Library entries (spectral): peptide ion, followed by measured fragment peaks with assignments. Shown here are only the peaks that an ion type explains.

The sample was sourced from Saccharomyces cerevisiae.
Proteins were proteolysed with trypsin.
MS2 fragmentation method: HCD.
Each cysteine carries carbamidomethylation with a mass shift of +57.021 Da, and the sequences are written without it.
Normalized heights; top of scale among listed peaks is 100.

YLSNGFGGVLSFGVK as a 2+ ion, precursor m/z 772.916
* 249.162 : 100 a2
* 863.507 : 83 y9
* 136.077 : 83 Imm-Y
* 1268.675 : 44 y13
* 277.158 : 42 b2
* 1067.598 : 35 y11
* 537.309 : 31 y5
* 120.082 : 30 Imm-F
* 650.394 : 25 y6
* 806.484 : 23 y8
* 1010.577 : 22 y10
* 147.114 : 18 y1
* 201.125 : 17 int LS
* 303.206 : 16 y3
* 1251.653 : 15 y13-17
* 129.103 : 13 y1-18
* 450.276 : 12 y4
* 1181.634 : 10 y12
* 749.465 : 9 y7
* 173.130 : 9 int LS-28
* 364.191 : 8 b3
* 518.229 : 8 b5-17
* 130.087 : 7 y1-17
Confidence: 0.99